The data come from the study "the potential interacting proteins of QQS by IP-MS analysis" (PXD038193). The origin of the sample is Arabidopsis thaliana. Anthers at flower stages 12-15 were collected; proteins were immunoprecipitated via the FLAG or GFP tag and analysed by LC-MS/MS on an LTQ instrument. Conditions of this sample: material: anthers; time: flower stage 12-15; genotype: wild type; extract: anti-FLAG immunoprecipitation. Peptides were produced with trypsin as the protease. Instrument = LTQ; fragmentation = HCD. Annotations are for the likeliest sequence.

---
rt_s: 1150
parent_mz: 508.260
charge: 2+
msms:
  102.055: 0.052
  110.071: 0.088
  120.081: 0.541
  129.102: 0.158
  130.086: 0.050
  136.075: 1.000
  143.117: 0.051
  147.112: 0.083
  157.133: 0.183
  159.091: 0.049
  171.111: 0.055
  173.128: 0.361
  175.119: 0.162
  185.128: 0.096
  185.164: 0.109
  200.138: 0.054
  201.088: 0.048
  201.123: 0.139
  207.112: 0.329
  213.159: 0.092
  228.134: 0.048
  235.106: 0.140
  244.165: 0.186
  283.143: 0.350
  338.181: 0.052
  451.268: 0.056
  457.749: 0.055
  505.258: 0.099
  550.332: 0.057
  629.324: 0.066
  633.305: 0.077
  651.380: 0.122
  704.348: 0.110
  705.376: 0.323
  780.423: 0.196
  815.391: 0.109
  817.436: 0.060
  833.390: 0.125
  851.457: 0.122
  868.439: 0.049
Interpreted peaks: 147.112 -> y1; 244.165 -> y2; 505.258 -> y5; 705.376 -> y7; 868.439 -> y8; 129.102 -> y1-18; 130.086 -> y1-17; 283.143 -> a2; 173.128 -> int. SI-28; 201.123 -> int. SI; 120.081 -> Imm-F; 136.075 -> Imm-Y
Likeliest peptide: FYSISSSPK
Estimated confidence: near certain
PTMs: none | Calculated monoisotopic mass: 1014.5022 Da | Matched intensity: 55% | Cleavages seen: 5 of 8 | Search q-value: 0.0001 | Measured neutral mass: 1014.505 Da | Residues whose order the peaks leave open: S3-I4